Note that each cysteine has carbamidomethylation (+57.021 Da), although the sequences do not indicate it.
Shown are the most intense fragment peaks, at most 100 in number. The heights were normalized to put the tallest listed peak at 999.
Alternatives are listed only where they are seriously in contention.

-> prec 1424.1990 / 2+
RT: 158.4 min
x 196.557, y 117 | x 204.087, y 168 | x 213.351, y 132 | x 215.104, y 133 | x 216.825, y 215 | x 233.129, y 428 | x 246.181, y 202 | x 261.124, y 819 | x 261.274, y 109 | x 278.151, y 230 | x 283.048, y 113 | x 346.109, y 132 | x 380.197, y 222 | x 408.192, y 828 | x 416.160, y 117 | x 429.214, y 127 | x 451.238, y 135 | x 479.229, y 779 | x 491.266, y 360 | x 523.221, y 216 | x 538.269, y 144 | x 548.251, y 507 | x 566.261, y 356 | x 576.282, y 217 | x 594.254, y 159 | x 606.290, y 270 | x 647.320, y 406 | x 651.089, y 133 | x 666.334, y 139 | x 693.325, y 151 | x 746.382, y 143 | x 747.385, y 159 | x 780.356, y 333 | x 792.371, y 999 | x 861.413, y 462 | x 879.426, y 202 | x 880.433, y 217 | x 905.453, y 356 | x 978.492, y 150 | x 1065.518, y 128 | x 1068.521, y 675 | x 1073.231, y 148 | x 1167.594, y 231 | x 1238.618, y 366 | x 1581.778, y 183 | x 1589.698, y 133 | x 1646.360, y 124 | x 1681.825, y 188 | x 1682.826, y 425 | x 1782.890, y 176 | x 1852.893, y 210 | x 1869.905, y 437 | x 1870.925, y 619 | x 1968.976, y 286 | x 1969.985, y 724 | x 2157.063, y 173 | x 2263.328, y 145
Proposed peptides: {"DVPYFASVVSTTENVAVYIWDNMVK": "99%"}
Mods: none; Formula: C131H195N29O40S; Precursor mass error: -0.1 ppm; Matched intensity: 52%; Bond coverage: 15 of 24; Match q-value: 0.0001; Protein: 6-pyruvoyl tetrahydrobiopterin synthase (PTS, A0A671V752); Location: 99-123; Taxon: Sparus aurata
Marked peaks: 215.104: b2; 246.181: y2; 408.192: PYF internal; 416.160: WDN internal; 479.229: PYFA internal; 491.266: y4; 566.261: PYFAS internal; 606.290: y5; 693.325: b6; 780.356: b7; 792.371: y6; 861.413: b8-H2O; 879.426: b8; 880.433: b8 13C; 905.453: y7; 978.492: b9; 1065.518: b10; 1068.521: y8; 1167.594: y9; 1238.618: y10; 1681.825: y14; 1782.890: y15; 1852.893: y16-NH3; 1869.905: y16; 1968.976: y17

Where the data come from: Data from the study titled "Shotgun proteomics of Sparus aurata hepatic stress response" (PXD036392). The sample originates from Sparus aurata. Conditions of this sample: material: liver; trial: net handling; time: 45 days. The protein sample was treated with trypsin for digestion. MS/MS acquired on Q Exactive.